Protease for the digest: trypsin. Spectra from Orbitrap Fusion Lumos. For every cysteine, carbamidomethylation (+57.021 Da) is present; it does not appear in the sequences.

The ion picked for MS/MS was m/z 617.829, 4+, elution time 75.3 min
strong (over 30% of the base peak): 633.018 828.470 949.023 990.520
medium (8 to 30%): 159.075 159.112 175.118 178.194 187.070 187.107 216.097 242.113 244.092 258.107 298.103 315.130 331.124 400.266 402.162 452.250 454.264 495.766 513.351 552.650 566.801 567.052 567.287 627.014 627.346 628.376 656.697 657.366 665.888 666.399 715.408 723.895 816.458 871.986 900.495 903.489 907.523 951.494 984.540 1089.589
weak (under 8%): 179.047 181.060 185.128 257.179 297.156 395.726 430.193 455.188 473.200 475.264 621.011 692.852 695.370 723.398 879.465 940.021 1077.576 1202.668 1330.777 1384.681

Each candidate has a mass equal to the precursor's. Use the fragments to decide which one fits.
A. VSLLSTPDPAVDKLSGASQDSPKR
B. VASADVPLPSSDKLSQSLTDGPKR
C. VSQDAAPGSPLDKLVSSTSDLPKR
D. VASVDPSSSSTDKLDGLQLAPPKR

C

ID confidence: 0.99
Marked peaks:
mz,ion
175.118,y1
400.266,y3
513.351,y4
257.179,y4++
628.376,y5
715.408,y6
816.458,y7
903.489,y8
452.250,y8++
990.520,y9
495.766,y9++
1089.589,y10
1202.668,y11
1330.777,y12
665.888,y12++
723.398,y13++
828.470,y15++
552.650,y15+++
871.986,y16++
900.495,y17++
949.023,y18++
633.018,y18+++
984.540,y19++
656.697,y19+++
1077.576,y21++
187.107,b2
430.193,b4
940.021,y18-H2O++
297.156,b3-H2O
159.112,a2
159.075,int(DA-CO)
187.070,int(DA)
216.097,int(SQ)
242.113,int(PGS)
244.092,int(QD)
258.107,int(DAA)
315.130,int(QDA)
331.124,int(SQD)
402.162,int(SQDA)
454.264,int(PLDK)
723.895,y13++ 13C